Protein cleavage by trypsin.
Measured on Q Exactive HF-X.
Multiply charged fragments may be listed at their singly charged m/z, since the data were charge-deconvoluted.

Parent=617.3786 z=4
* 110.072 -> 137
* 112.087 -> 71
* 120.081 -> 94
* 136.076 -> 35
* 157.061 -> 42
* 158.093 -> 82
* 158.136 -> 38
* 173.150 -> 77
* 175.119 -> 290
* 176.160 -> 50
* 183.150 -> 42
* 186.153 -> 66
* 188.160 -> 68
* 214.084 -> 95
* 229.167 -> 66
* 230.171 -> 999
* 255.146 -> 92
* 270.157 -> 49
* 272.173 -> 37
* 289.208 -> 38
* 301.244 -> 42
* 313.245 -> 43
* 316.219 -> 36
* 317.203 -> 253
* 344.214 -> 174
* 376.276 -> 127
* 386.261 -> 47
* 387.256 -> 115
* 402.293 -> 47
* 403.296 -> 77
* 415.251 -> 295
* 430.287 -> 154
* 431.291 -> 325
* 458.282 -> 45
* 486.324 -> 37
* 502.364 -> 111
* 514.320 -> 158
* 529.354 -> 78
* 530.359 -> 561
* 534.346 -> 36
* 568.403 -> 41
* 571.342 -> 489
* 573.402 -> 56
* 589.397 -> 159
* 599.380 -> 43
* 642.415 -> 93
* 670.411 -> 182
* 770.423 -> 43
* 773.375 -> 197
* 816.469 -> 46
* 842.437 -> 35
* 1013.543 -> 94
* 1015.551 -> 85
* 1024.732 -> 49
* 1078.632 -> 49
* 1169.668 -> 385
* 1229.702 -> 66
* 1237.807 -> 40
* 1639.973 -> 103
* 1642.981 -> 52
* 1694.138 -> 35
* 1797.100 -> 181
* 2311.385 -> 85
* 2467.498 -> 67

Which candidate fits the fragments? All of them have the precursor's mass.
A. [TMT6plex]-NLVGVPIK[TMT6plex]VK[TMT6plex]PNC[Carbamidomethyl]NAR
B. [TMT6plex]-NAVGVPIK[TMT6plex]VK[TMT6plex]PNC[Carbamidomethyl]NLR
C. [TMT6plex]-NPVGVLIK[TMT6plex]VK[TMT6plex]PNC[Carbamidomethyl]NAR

B, that is, [TMT6plex]-NAVGVPIK[TMT6plex]VK[TMT6plex]PNC[Carbamidomethyl]NLR. The b and y ions that match come to 2 for A, 11 for B and 2 for C.

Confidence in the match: almost certain, 99%
Peak identities:
cleaved tag	230.17
b4	571.34
b2	415.25
y1	175.12
y6	773.38
b5	670.41
y11	1797.10
b1	344.21
b3	514.32
a2	387.26
a5	642.42
y1-NH3	158.09
imm. R-NH3	112.09
y8	1229.70
int(PIK[TMT6plex]VK[TMT6plex])	1024.73
int(PIK[TMT6plex])	568.40
b8	1237.81
a3	486.32
a1	316.22
b10	1694.14